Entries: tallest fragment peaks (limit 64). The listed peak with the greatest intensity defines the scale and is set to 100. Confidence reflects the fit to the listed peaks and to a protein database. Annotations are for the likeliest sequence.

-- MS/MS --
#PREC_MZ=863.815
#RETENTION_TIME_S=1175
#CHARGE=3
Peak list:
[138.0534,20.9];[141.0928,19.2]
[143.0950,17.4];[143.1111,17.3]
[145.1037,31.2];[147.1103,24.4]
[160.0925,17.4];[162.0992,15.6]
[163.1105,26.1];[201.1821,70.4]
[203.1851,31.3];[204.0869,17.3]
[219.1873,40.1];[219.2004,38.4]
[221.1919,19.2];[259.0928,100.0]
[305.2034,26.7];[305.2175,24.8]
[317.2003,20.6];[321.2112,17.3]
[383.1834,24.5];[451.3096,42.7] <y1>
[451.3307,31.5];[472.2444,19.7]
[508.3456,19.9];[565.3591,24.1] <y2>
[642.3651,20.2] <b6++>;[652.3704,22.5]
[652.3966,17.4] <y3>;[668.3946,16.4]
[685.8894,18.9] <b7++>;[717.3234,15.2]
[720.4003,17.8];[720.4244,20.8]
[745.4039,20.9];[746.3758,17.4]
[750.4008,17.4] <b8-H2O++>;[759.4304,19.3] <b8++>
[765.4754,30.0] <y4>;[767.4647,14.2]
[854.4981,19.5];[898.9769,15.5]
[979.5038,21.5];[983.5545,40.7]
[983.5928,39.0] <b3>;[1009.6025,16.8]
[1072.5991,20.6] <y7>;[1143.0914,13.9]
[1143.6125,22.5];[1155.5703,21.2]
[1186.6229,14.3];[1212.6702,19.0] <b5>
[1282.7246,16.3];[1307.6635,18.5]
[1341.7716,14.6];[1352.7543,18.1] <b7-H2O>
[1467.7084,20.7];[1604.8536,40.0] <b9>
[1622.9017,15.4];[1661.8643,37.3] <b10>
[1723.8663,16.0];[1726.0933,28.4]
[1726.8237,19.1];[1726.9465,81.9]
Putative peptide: (+304.21)-K(+304.21)MDQTASFSGYLSNK(+304.21)
Match confidence: confident, 99%
Close rivals: none found
Modified residues: an iTRAQ 8-plex tag on the N-terminus, an iTRAQ 8-plex tag on K1 and an iTRAQ 8-plex tag on K15
Elemental formula: C93[13C]21H185N28[15N]3O34S
Explained intensity: 22%
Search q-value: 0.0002
Observed mass: 2588.423 Da

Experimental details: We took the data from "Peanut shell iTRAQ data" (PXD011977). In terms of species, the sample is from Arachis hypogaea. Sample details: run type: fraction series; material: shell; extract: high-pH reversed-phase peptide fraction; itraq channels: mixed treatment conditions. Digestion was done with trypsin. The instrument in this experiment was TripleTOF 5600.